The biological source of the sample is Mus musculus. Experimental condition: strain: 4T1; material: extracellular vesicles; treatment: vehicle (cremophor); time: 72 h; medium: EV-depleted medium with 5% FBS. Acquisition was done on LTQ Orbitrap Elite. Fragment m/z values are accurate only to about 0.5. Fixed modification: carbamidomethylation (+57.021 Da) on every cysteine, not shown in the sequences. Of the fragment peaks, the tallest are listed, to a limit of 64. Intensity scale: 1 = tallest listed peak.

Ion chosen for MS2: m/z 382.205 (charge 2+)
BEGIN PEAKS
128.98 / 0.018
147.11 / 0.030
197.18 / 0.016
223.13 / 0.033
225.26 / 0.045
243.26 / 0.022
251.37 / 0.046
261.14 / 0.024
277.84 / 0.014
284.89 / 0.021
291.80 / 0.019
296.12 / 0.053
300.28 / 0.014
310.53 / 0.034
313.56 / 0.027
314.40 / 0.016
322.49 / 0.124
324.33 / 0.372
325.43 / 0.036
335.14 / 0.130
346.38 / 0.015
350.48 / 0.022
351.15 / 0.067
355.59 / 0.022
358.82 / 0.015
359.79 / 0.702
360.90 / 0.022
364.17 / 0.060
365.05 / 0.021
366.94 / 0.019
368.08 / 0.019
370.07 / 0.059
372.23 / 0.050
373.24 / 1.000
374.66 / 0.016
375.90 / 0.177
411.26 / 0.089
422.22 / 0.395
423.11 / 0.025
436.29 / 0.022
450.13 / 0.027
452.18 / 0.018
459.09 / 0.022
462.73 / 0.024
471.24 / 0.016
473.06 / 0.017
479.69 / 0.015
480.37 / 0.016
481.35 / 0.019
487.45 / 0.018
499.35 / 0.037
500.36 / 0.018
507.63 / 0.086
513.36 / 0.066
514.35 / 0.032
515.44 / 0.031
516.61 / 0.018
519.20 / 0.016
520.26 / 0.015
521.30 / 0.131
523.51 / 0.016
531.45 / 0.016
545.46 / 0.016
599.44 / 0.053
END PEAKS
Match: EIVSGMK
ID confidence: 80%
Other possibilities: [Acetyl]-TVM[Oxidation]IGGK - 15%
Precursor neutral mass: 762.395 Da
Annotated peaks (top candidate): 147.11 -> y(1), 225.26 -> b(2)-H2O, 243.26 -> b(2), 324.33 -> b(3)-H2O, 335.14 -> y(3), 373.24 -> p-H2O^2, 411.26 -> b(4)-H2O, 422.22 -> y(4), 423.11 -> y(4)+i, 521.30 -> y(5), 599.44 -> b(6)-H2O